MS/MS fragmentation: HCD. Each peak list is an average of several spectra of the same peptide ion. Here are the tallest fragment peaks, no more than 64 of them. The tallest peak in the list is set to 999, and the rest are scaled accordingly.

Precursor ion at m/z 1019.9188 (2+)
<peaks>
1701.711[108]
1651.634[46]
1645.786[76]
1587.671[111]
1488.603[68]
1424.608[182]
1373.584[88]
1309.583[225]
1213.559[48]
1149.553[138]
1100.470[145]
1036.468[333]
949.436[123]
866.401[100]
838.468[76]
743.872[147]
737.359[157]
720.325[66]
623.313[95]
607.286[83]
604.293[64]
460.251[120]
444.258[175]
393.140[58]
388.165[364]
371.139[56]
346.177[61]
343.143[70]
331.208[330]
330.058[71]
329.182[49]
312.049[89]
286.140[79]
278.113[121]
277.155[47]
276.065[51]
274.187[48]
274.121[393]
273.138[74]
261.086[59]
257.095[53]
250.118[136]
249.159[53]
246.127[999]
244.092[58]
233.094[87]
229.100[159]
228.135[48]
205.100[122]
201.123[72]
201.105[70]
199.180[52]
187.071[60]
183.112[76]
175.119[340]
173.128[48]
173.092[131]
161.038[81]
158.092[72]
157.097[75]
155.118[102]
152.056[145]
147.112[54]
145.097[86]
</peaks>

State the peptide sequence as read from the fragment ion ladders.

The neutral mass calculated from the precursor m/z 1019.9188 and charge 2+ is 2037.823 Da.

y ladder as read from the C-terminus, with water plus a proton (19.018) as the base:
y1 175.119: +156.101 = R
y2 274.187: +99.068 = V
y3 331.208: +57.021 = G
y4 460.251: +129.043 = E
y5 623.313: +163.062 = Y
y6 737.359: +114.046 = N
y7 866.401: +129.042 = E
y9 1100.470: +234.069 = a gap that fits C + M, or M(+15.99) + S (order open)
y10 1213.559: +113.089 = L/I
y(n) 1373.584: +160.025 = a gap that fits C + G (order open)
y(n) 1488.603: +115.019 = D
The last y ion falls 550.23 short of MH+, which corresponds to a stretch of undetermined residues

The b series is read from the N-terminus and starts from a proton (1.007):
b2 274.121: +273.114 = a gap that fits S + W (order open)
b3 388.165: +114.044 = N

Joining the ladders at b 388.165 and y 1488.603: 163.07 = Y

These singly charged ions give only part of the sequence: [273.114 Da]NYD[160.025 Da]L[234.069 Da]ENYEGVR. Each L may be isoleucine.

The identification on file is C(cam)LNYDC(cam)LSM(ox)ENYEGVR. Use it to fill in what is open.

- C(cam)L: calculated 273.115, observed 273.114
- C(cam): calculated 160.031, observed 160.025
- SM(ox): calculated 234.067, observed 234.069
Calculated mass 2037.823 Da; observed 2037.823 Da.

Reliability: 99%
Fragment assignments: 157.097 is internal GV, 158.092 is y1-NH3, 173.128 is internal LS-CO, 175.119 is y1, 183.112 is internal LS-H2O, 187.071 is internal EG, 201.123 is internal LS, 228.135 is internal LN, 244.092 is internal EN, 246.127 is a2, 250.118 is internal NY-CO, 274.121 is b2, 274.187 is y2, 276.065 is internal DC(cam), 278.113 is internal NY, 286.140 is internal EGV, 331.208 is y3, 371.139 is b3-NH3, 388.165 is b3, 393.140 is internal NYD, 460.251 is y4, 607.286 is y10(2+), 623.313 is y5, 720.325 is y6-NH3, 737.359 is y6, 866.401 is y7, 949.436 is y8-CH4SO, 1036.468 is y9-CH4SO, 1100.470 is y9, 1149.553 is y10-CH4SO, 1213.559 is y10, 1309.583 is y11-CH4SO, 1373.584 is y11, 1424.608 is y12-CH4SO, 1488.603 is y12, 1587.671 is y13-CH4SO, 1701.711 is y14-CH4SO